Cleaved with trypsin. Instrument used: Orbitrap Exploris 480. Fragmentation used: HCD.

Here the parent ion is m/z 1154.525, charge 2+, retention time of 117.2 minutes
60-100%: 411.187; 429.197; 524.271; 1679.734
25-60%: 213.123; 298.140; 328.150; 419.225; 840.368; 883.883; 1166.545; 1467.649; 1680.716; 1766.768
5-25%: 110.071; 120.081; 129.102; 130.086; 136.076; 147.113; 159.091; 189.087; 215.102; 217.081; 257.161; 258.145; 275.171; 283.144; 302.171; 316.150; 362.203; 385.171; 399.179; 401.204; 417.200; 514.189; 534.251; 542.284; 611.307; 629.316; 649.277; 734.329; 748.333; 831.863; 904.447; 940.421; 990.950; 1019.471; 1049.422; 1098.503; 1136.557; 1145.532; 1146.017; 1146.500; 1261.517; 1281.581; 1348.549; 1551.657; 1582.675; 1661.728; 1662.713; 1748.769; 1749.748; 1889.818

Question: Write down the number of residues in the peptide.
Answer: 20 residues long.

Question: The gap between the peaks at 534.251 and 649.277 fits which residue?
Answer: Delta = 115.026; match: aspartate (D) (residue mass 115.027).

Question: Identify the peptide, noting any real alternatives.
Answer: [Acetyl]-AVDTLSPDWDFDRVDDGSQK [firm, 99%]

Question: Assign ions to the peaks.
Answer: 120.08: F immonium, 129.10: y1-18, 130.09: y1-17, 147.11: y1, 159.09: W immonium, 189.09: DT-28 internal, 213.12: b2, 215.10: VD internal, 217.08: DT internal, 257.16: y2-18, 258.15: y2-17, 275.17: y2, 298.14: VDT-18 internal, 302.17: TLS internal, 316.15: VDT internal, 328.15: b3, 362.20: y3, 401.20: a4, 411.19: b4-18, 417.20: DTLS internal, 419.23: y4, 429.20: b4, 514.19: PDWD internal, 524.27: b5-18, 534.25: y5, 542.28: b5, 611.31: b6-18, 629.32: b6, 649.28: y6, 734.33: y12^2, 840.37: y14^2, 883.88: y15^2, 904.45: y8, 940.42: y16^2, 990.95: y17^2, 1019.47: y9, 1146.02: precursor-17^2, 1166.55: y10, 1281.58: y11, 1467.65: y12, 1582.68: y13, 1661.73: y14-18, 1662.71: y14-17, 1679.73: y14, 1749.75: y15-17, 1766.77: y15, 1889.82: b16

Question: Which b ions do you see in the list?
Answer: b2, b3, b4, b5, b6 and b16.

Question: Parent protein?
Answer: WASH complex subunit 4 (Washc4, Q3UMB9), residues 2 to 21.

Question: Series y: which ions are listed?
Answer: y1, y2, y3, y4, y5, y6, y8, y9, y10, y11, y12, y13, y14, y15, y16 and y17.